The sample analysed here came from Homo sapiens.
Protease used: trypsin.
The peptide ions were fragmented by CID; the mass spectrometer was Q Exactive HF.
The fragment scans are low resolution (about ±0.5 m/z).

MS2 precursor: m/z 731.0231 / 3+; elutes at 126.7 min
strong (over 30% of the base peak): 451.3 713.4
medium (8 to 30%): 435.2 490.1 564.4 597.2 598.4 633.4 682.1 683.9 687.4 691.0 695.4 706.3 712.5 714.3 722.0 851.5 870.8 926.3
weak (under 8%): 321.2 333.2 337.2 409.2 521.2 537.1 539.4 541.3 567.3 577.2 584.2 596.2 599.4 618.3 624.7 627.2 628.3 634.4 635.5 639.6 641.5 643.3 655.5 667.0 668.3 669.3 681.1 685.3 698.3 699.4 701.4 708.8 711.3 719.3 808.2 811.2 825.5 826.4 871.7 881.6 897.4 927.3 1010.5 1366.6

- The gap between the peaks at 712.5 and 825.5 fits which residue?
  The spacing of 113.0 matches leucine or isoleucine (L/I), whose residue mass is 113.1.

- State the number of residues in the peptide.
  16 residues.

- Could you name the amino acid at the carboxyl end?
  Lysine, K.

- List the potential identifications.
  TC(cam)DISFSDPDDLLNFK(tmtpro)
Probability: 99%

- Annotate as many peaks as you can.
  * 451.3 = y1
* 490.1 = b4
* 577.2 = b5
* 598.4 = y2
* 599.4 = y2 13C
* 627.2 = b11^2+
* 633.4 = y8^2+
* 683.9 = b12^2+
* 691.0 = y9^2+
* 695.4 = y3-NH3
* 706.3 = b6-H2O
* 712.5 = y3
* 811.2 = b7
* 825.5 = y4
* 851.5 = y12^2+
* 870.8 = b15^2+
* 926.3 = b8
* 927.3 = b8 13C
* 1366.6 = b12